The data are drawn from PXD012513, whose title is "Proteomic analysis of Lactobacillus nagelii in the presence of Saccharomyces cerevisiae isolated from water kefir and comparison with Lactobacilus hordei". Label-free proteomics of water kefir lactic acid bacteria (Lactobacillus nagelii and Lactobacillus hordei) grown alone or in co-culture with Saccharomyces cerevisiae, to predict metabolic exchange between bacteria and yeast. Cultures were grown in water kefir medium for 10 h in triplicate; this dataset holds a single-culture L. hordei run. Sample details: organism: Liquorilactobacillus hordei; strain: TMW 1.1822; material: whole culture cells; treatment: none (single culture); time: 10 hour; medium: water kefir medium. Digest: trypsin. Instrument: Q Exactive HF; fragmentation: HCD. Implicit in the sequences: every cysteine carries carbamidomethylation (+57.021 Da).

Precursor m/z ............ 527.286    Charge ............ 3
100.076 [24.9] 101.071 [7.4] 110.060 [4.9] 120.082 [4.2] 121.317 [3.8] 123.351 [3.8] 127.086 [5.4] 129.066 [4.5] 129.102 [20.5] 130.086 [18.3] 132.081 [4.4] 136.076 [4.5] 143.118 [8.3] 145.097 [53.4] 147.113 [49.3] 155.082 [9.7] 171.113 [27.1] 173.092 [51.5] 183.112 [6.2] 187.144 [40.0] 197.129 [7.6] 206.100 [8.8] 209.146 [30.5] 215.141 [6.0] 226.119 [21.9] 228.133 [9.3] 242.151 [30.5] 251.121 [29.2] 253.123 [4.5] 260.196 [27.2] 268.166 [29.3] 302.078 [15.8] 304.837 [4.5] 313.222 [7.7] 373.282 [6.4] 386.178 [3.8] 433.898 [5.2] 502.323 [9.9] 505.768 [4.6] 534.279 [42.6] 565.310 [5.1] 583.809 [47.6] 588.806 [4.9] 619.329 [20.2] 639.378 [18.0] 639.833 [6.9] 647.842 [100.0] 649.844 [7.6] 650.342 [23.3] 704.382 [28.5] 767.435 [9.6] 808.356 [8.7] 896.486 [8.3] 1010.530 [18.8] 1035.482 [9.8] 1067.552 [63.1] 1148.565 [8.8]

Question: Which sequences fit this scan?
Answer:
- ATIGAVGNEQHELIK - 0.99

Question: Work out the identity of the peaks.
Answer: 147.113 = y1 +K, 260.196 = y2 +I, 373.282 = y3 +L, 187.144 = y3++, 502.323 = y4 +E, 639.378 = y5 +H, 767.435 = y6 +Q, 896.486 = y7 +E, 1010.530 = y8 +N, 505.768 = y8++, 1067.552 = y9 +G, 534.279 = y9++, 583.809 = y10++ +V, 619.329 = y11++ +A, 647.842 = y12++ +G, 704.382 = y13++ +I, 173.092 = b2 +AT, 129.102 = y1-H2O, 130.086 = y1-NH3, 155.082 = b2-H2O, 268.166 = b3-H2O, 145.097 = a2, 129.066 = int GA, 143.118 = int IG-CO, 171.113 = int IG, 197.129 = int TI-H2O, 215.141 = int TI, 228.133 = int GAV, 242.151 = int IGA, 101.071 = immonium Q

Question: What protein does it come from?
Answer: Large ribosomal subunit protein uL2 (rplB, A0A3S6QN24, Liquorilactobacillus hordei), residues 190 to 204.

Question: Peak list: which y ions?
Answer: y1, y2, y3, y4, y5, y6, y7, y8, y9, y10, y11, y12 and y13.

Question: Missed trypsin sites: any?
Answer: It has none.

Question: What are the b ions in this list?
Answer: b2.